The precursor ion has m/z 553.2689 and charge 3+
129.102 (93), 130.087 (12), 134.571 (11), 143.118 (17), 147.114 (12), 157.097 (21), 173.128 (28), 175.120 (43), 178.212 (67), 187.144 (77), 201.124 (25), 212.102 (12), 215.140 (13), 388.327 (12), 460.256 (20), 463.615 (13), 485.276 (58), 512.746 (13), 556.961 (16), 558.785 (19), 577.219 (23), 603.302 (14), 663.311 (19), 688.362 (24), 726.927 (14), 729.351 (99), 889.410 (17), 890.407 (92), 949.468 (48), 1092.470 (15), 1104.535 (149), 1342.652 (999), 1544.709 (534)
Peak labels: y1 (175.120), y4 (603.302), y8 2+ (558.785), y10 (1342.652), y11 2+ (729.351), y12 (1544.709), b2 (201.124), y10-NH3 2+ (663.311), a2 (173.128)
Assignment: ISDPEELRDYQHR
Confidence in the match: near certain
Modified residues: none; Calculated monoisotopic mass: 1656.7856 Da; Share of listed intensity explained: 68%; Bonds covered: 6 of 12; Measured neutral mass: 1656.785 Da; Stretches of unproven order: P4-E5, E6-D9, Y10-H12

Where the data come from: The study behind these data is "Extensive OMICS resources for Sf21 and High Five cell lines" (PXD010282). Organisms in this study: Spodoptera frugiperda and Trichoplusia ni. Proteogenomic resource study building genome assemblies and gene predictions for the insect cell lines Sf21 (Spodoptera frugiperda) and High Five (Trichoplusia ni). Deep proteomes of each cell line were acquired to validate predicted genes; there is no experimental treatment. Sample conditions: strain: High Five; material: cells; extract: tryptic peptides, high pH reversed-phase prefractionated; method: MaxQuant Andromeda peak list, HCD FTMS. The protease used was trypsin. Note that fragments of known charge are reported as if singly charged.